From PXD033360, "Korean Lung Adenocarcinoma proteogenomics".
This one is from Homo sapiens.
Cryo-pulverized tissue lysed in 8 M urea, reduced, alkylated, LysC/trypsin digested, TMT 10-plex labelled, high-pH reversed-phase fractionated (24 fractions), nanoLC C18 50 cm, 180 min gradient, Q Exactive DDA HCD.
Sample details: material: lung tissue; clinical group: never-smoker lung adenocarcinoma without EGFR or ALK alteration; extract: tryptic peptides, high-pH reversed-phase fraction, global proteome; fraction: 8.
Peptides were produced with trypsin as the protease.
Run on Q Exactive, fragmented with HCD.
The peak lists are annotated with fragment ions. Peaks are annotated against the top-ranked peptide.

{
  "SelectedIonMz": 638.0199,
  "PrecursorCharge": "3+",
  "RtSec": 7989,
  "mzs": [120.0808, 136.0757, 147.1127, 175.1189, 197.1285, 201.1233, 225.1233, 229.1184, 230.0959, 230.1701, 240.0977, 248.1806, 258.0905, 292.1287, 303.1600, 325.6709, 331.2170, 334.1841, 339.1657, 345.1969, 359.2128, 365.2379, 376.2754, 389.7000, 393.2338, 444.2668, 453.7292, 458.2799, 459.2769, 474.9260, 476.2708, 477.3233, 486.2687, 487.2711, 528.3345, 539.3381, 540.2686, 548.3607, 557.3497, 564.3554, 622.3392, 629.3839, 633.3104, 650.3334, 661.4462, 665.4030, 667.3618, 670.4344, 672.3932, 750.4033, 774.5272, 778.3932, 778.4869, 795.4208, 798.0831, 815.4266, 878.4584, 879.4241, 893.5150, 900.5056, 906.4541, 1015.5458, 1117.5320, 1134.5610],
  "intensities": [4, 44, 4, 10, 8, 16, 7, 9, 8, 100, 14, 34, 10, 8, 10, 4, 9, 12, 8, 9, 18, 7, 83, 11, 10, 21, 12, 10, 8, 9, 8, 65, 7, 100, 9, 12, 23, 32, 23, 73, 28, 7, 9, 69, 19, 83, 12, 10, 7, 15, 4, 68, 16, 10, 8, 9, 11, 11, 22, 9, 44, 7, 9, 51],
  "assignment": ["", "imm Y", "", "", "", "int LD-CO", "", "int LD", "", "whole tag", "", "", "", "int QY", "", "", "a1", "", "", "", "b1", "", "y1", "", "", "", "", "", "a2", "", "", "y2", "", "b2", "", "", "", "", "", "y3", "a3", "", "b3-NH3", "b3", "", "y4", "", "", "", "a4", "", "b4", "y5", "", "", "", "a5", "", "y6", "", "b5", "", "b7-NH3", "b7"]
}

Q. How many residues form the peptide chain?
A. Residues: 12.

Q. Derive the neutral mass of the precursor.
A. Using (m/z − 1.00728) × 3, the mass is 1911.038 Da.

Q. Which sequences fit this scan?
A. (tmt)-EQYQQLDITSTK(tmt)
How sure: very high
Probably co-isolated: (tmt)-YM(ox)PQNPC(cam)IIATK(tmt), 3+, precursor 637.35. Ions: 540.2686 (b2), 548.3607 (y3), 661.4462 (y4), 774.5272 (y5), 879.4241 (b5)